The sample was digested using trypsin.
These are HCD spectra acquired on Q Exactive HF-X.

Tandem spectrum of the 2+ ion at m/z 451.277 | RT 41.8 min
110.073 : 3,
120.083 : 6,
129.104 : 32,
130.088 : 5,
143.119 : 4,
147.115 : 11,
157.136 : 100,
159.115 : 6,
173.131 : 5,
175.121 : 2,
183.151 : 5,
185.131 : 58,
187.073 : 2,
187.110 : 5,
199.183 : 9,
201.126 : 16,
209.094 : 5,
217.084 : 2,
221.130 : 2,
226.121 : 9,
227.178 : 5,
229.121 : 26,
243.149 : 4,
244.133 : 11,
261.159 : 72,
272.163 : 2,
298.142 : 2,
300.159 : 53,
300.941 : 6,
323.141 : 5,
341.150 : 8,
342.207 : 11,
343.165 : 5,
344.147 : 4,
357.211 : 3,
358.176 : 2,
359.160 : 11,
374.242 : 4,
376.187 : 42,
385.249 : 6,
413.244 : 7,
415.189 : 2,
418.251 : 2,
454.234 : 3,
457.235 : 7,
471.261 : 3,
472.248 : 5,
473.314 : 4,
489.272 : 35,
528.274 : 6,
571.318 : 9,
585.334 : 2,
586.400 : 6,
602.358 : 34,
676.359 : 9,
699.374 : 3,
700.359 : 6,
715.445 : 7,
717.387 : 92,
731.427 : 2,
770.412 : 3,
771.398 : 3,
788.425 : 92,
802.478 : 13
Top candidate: VSELVNLK
Est. probability: 0.60
Other contenders: VSELVLNK, 0.30
These differ by one swap of neighbours.
Matched peaks, taking the likeliest candidate: 129.104 [y1-H2O], 130.088 [y1-NH3], 147.115 [y1], 159.115 [a2], 187.110 [b2], 298.142 [b3-H2O], 374.242 [y3], 473.314 [y4], 586.400 [y5], 715.445 [y6], 802.478 [y7]
Probable co-eluting peptide: IADLLDNK, charge 2, m/z 451.26; its peaks: 185.131 [b2], 261.159 [y2], 300.159 [b3], 376.187 [y3], 413.244 [b4], 489.272 [y4], 602.358 [y5], 717.387 [y6], 788.425 [y7]